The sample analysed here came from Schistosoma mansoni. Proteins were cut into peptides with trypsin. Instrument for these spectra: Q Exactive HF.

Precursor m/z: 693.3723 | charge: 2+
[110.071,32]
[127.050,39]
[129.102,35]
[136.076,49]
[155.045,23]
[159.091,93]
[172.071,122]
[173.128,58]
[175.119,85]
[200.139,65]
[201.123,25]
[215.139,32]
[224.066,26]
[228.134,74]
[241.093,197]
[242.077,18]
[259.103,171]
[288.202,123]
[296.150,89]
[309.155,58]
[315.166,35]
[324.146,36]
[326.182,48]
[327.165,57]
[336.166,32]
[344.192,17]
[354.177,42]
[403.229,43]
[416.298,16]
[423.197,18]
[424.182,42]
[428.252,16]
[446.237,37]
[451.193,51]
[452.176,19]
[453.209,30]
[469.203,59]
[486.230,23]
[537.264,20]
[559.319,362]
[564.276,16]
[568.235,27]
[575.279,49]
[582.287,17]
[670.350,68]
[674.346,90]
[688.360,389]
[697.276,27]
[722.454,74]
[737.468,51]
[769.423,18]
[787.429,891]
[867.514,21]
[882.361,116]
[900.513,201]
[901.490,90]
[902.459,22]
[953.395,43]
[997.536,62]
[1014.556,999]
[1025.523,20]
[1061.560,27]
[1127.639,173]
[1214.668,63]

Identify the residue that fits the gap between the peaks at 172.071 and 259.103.
The difference is 87.032, which corresponds to serine (S), residue mass 87.032.

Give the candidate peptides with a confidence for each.
GNSINIVEGVDRI (confidence 0.99)

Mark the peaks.
288.20: y2 +RI; 403.23: y3 +D; 559.32: y5 +GV; 688.36: y6 +E; 787.43: y7 +V; 900.51: y8 +I; 1014.56: y9 +N; 1127.64: y10 +I; 1214.67: y11 +S; 172.07: b2 +GN; 259.10: b3 +S; 486.23: b5 +IN; 670.35: y6-H2O; 769.42: y7-H2O; 997.54: y9-NH3; 155.05: b2-NH3; 241.09: b3-H2O; 242.08: b3-NH3; 354.18: b4-H2O; 469.20: b5-NH3; 582.29: b6-NH3; 173.13: int. SI-CO; 200.14: int. IN-CO; 201.12: int. SI; 228.13: int. IN; 315.17: int. NSI; 428.25: int. SINI
Looks chimeric with: KPVNLGLWDTAGQEDYDR [z=3] - 175.12: y1; 453.21: y3; 568.24: y4; 697.28: y5; 722.45: b7; 882.36: y7; 953.40: y8